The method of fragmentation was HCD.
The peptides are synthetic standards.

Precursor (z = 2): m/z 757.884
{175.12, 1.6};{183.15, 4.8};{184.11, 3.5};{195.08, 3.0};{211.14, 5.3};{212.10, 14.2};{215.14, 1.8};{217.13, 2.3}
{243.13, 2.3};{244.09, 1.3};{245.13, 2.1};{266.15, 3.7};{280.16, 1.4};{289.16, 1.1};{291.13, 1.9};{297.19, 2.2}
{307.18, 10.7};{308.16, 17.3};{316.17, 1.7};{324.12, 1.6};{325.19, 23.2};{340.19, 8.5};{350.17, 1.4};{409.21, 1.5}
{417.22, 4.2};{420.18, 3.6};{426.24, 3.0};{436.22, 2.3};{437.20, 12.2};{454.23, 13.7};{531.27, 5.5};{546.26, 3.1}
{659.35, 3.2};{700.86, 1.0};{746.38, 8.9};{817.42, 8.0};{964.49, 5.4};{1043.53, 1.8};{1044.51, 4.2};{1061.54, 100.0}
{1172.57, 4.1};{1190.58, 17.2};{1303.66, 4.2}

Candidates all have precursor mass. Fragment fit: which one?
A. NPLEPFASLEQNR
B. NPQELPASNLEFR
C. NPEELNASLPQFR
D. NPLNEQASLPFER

Candidate A. Counting the matched b and y ions gives 17 for A, 4 for B, 4 for C and 6 for D.

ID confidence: 99%
Peak labels: 175.12 (y1) | 183.15 (int. PL-CO) | 184.11 (a2) | 195.08 (b2-NH3) | 211.14 (int. PL) | 212.10 (b2) | 215.14 (int. LE-CO) | 217.13 (int. PF-CO) | 243.13 (int. LE) | 245.13 (int. PF) | 289.16 (y2) | 297.19 (a3) | 307.18 (b3-H2O) | 308.16 (b3-NH3) | 316.17 (int. PFA) | 325.19 (b3) | 340.19 (int. PLE) | 409.21 (y7^2) | 417.22 (y3) | 426.24 (a4) | 436.22 (b4-H2O) | 437.20 (b4-NH3) | 454.23 (b4) | 531.27 (y9^2) | 546.26 (y4) | 659.35 (y5) | 700.86 (y12^2) | 746.38 (y6) | 817.42 (y7) | 964.49 (y8) | 1043.53 (y9-H2O) | 1044.51 (y9-NH3) | 1061.54 (y9) | 1172.57 (y10-H2O) | 1190.58 (y10) | 1303.66 (y11)